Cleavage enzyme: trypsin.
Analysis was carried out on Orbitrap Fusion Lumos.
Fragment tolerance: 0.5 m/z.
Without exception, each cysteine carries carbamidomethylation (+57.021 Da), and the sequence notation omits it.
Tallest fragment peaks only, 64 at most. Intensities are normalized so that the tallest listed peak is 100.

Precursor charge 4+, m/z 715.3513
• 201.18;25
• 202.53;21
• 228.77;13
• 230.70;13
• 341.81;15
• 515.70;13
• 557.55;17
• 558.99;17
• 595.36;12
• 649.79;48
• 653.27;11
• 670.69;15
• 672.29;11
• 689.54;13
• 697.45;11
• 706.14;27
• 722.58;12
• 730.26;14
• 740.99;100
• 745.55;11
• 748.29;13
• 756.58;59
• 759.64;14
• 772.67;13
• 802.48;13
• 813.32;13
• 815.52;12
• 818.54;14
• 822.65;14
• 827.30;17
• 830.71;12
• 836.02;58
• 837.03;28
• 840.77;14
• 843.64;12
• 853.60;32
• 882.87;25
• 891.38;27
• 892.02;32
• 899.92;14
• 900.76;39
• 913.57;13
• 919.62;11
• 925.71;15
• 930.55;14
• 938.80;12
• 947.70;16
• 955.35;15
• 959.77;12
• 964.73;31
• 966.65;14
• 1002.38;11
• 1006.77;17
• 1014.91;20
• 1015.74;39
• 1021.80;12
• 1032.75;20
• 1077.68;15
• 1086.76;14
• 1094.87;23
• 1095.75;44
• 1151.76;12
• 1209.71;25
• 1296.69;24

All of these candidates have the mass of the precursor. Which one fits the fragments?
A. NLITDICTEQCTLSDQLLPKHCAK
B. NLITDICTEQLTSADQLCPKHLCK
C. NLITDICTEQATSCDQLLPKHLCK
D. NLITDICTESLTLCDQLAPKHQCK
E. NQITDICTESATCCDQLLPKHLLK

The answer is A, NLITDICTEQCTLSDQLLPKHCAK. b and y ions matched: 16 for A, 13 for B, 13 for C, 9 for D and 4 for E.

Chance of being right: 0.99
Labelled peaks: 201.18 -> y2-NH3, 557.55 -> b5, 722.58 -> y6-H2O, 802.48 -> a7, 830.71 -> b7, 836.02 -> y14^2+, 853.60 -> y7, 882.87 -> b15^2+, 899.92 -> y15^2+, 913.57 -> b8-H2O, 964.73 -> y16^2+, 966.65 -> y8, 1077.68 -> y9-NH3, 1094.87 -> y9, 1151.76 -> y19^2+, 1209.71 -> y10, 1296.69 -> y11